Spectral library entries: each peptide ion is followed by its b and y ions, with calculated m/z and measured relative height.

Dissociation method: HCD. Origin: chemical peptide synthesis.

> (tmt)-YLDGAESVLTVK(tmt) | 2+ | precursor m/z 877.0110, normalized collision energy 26
```
376.276 = 87 <y1>
393.234 = 35 <b1>
475.344 = 17 <y2>
506.318 = 16 <b2>
576.392 = 20 <y3>
621.345 = 100 <b3>
678.366 = 6 <b4>
689.476 = 21 <y4>
749.403 = 13 <b5>
788.544 = 5 <y5>
965.478 = 11 <b7>
1004.619 = 10 <y7>
1064.546 = 14 <b8>
1075.656 = 4 <y8>
1132.677 = 78 <y9>
1177.630 = 16 <b9>
1247.704 = 18 <y10>
1278.678 = 13 <b10>
1360.788 = 17 <y11>
1377.746 = 16 <b11>
```

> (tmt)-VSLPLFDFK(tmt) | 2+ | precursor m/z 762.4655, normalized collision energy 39
```
329.239 = 59 <b1>
376.276 = 40 <y1>
416.271 = 100 <b2>
523.344 = 87 <y2>
529.355 = 64 <b3>
626.407 = 5 <b4>
638.371 = 15 <y3>
739.492 = 8 <b5>
785.440 = 12 <y4>
886.560 = 4 <b6>
898.524 = 4 <y5>
995.576 = 30 <y6>
1001.587 = 10 <b7>
1195.692 = 5 <y8>
```

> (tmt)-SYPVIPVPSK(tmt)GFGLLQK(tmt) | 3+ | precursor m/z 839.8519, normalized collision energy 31
```
317.202 = 19 <b1>
376.276 = 31 <y1>
480.266 = 50 <b2>
504.334 = 6 <y2>
617.418 = 6 <y3>
676.387 = 25 <b4>
763.971 = 12 <b10++>
766.982 = 75 <y10++>
787.524 = 12 <y5>
789.471 = 62 <b5>
792.482 = 6 <b11++>
865.042 = 100 <y12++>
921.584 = 12 <y13++>
951.069 = 6 <b14++>
985.592 = 19 <b7>
991.614 = 12 <y7>
1007.611 = 6 <b15++>
1019.645 = 62 <y15++>
1071.640 = 6 <b16++>
1101.177 = 12 <y16++>
1532.956 = 19 <y10>
```

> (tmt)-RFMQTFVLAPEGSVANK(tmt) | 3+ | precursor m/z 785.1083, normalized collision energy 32
```
193.639 = 1 <b1++>
267.173 = 1 <b2++>
376.276 = 38 <y1>
386.271 = 5 <b1>
396.723 = 7 <b4++>
447.247 = 33 <b5++>
490.319 = 41 <y2>
515.790 = 11 <y8++>
520.781 = 97 <b6++>
533.340 = 1 <b2>
551.309 = 2 <y9++>
561.356 = 73 <y3>
570.315 = 100 <b7++>
626.857 = 50 <b8++>
660.424 = 20 <y4>
662.376 = 22 <b9++>
664.380 = 4 <b3>
747.456 = 13 <y5>
775.424 = 10 <b11++>
792.439 = 4 <b4>
803.934 = 2 <b12++>
804.478 = 43 <y6>
847.450 = 3 <b13++>
893.486 = 14 <b5>
932.503 = 1 <b15++>
933.520 = 19 <y7>
1030.573 = 63 <y8>
1040.555 = 30 <b6>
1101.610 = 13 <y9>
1139.623 = 31 <b7>
1214.694 = 4 <y10>
1252.707 = 21 <b8>
1323.745 = 21 <b9>
```

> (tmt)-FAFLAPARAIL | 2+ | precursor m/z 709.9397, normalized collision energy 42
```
132.102 = 2 <y1>
245.186 = 4 <y2>
377.239 = 68 <b1>
448.276 = 68 <b2>
472.324 = 5 <y4>
543.361 = 3 <y5>
552.332 = 32 <b8++>
587.850 = 8 <b9++>
595.344 = 83 <b3>
640.414 = 30 <y6>
644.392 = 5 <b10++>
708.428 = 84 <b4>
711.451 = 27 <y7>
779.465 = 100 <b5>
824.535 = 22 <y8>
947.555 = 8 <b7>
971.604 = 23 <y9>
1042.641 = 35 <y10>
1103.656 = 3 <b8>
```

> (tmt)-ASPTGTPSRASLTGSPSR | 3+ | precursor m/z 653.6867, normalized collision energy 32
```
175.119 = 100 <y1>
262.151 = 3 <y2>
301.207 = 57 <b1>
359.204 = 19 <y3>
388.239 = 67 <b2>
446.236 = 8 <y4>
485.292 = 2 <b3>
503.257 = 24 <y5>
516.283 = 8 <y10++>
542.801 = 18 <b9++>
559.799 = 2 <y11++>
578.320 = 6 <b10++>
586.340 = 22 <b4>
604.305 = 42 <y6>
608.326 = 18 <y12++>
621.836 = 11 <b11++>
643.361 = 44 <b5>
658.849 = 5 <y13++>
```

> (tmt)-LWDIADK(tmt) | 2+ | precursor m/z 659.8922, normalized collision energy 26
```
343.254 = 56 <b1>
376.276 = 90 <y1>
491.303 = 14 <y2>
529.334 = 22 <b2>
562.340 = 26 <y3>
644.361 = 100 <b3>
675.424 = 86 <y4>
757.445 = 22 <b4>
790.451 = 26 <y5>
828.482 = 10 <b5>
943.509 = 64 <b6>
976.530 = 53 <y6>
```

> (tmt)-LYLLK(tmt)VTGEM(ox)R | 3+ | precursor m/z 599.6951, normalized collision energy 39
```
175.119 = 60 <y1>
322.154 = 40 <y2>
343.254 = 60 <b1>
506.318 = 30 <b2>
545.375 = 70 <b5++>
594.910 = 40 <b6++>
619.402 = 20 <b3>
645.433 = 20 <b7++>
673.944 = 20 <b8++>
732.486 = 10 <b4>
738.466 = 100 <b9++>
```

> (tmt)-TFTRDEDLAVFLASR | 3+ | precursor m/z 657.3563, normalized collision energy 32
```
175.119 = 15 <y1>
262.151 = 2 <y2>
331.218 = 2 <b1>
333.188 = 5 <y3>
368.221 = 6 <b4++>
425.735 = 14 <b5++>
446.272 = 6 <y4>
478.286 = 2 <b2>
490.256 = 12 <b6++>
547.769 = 100 <b7++>
579.334 = 3 <b3>
593.341 = 17 <y5>
604.311 = 7 <b8++>
639.830 = 16 <b9++>
689.364 = 25 <b10++>
692.409 = 12 <y6>
746.891 = 1 <y13++>
762.898 = 27 <b11++>
819.440 = 12 <b12++>
820.426 = 6 <y14++>
854.959 = 10 <b13++>
876.530 = 35 <y8>
898.475 = 6 <b14++>
991.557 = 6 <y9>
1120.600 = 4 <y10>
1235.627 = 2 <y11>
```

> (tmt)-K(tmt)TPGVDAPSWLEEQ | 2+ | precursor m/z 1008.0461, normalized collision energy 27
```
147.076 = 9 <y1>
276.119 = 6 <y2>
405.162 = 3 <y3>
518.246 = 7 <y4>
564.345 = 11 <b7++>
587.428 = 12 <b1>
612.871 = 6 <b8++>
656.387 = 19 <b9++>
688.476 = 17 <b2>
704.325 = 4 <y5>
749.427 = 47 <b10++>
805.969 = 68 <b11++>
842.550 = 2 <b4>
870.490 = 95 <b12++>
888.410 = 20 <y7>
935.012 = 100 <b13++>
941.618 = 7 <b5>
959.447 = 24 <y8>
1056.645 = 49 <b6>
1127.682 = 28 <b7>
1311.767 = 7 <b9>
1327.616 = 7 <y12>
1428.664 = 2 <y13>
1497.847 = 5 <b10>
1610.931 = 3 <b11>
```

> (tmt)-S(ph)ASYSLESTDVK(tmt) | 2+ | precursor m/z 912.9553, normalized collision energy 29
```
376.276 = 53 <y1>
397.169 = 26 <b1>
468.206 = 4 <b2>
475.344 = 100 <y2>
555.238 = 3 <b3>
590.371 = 14 <y3>
691.419 = 10 <y4>
718.301 = 4 <b4>
778.451 = 29 <y5>
805.333 = 2 <b5>
907.493 = 22 <y6>
918.417 = 2 <b6>
1020.577 = 11 <y7>
1047.460 = 8 <b7>
1107.609 = 21 <y8>
1270.673 = 12 <y9>
1350.566 = 11 <b10>
1357.705 = 10 <y10>
1428.742 = 9 <y11>
1449.635 = 3 <b11>
```